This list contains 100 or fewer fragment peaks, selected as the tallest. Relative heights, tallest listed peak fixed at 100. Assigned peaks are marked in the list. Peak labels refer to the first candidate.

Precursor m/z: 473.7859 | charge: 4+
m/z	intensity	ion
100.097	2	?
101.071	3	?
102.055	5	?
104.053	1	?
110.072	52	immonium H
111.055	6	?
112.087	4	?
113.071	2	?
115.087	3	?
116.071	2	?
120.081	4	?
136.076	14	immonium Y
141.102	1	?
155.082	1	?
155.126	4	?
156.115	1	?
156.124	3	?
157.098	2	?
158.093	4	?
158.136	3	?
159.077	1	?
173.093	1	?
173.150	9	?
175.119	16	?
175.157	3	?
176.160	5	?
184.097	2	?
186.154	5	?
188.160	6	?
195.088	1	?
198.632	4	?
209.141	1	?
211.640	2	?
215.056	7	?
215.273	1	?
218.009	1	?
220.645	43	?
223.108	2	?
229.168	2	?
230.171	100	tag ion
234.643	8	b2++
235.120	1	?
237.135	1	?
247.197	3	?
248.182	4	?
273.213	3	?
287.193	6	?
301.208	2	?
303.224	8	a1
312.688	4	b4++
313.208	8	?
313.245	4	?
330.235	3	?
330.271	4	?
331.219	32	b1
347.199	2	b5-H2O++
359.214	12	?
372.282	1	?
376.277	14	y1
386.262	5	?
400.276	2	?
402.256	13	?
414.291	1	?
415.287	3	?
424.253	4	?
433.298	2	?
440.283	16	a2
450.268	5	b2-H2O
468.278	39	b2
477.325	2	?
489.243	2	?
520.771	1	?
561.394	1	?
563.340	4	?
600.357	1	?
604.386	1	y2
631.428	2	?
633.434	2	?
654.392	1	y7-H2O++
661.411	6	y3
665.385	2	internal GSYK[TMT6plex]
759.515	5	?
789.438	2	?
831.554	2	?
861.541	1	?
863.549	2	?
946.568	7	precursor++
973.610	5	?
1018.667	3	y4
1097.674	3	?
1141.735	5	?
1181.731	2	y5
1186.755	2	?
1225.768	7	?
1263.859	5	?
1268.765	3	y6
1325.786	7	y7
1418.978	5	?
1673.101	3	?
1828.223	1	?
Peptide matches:
1. [TMT6plex]-THVGSYK[TMT6plex]GK[Succinyl]K[TMT6plex] | probable, 90%
Modified residues: a TMT 6/10/11-plex tag on the N-terminus, a TMT 6/10/11-plex tag on K7, succinylation on K9 and a TMT 6/10/11-plex tag on K10 | Formula: C77[13C]12H145N18[15N]3O23 | Monoisotopic mass: 1891.1136 Da | Precursor mass error: +0.5 ppm | Cleavages seen: 9 of 9 | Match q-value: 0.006 | Protein: G-rich sequence factor 1 (GRSF1, Q12849) | Location: 331-340 | Protein's organism: Homo sapiens | Neutral mass: 1891.114 Da

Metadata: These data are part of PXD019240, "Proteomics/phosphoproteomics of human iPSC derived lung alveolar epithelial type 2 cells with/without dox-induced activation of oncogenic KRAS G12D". Organism: Homo sapiens. Conditions of this sample: strain: iPSC line with NKX2-1 GFP and SFTPC tdTomato reporters; material: iPSC-derived alveolar epithelial type 2 cells; genotype: doxycycline-inducible KRAS G12D in AAVS1; extract: whole proteome; tmt mix: doxycycline vs vehicle. The peptides come from proteins digested with trypsin. The instrument in this experiment was Q Exactive HF-X. Fragment peaks have been charge-reduced to 1+ wherever their charge could be determined.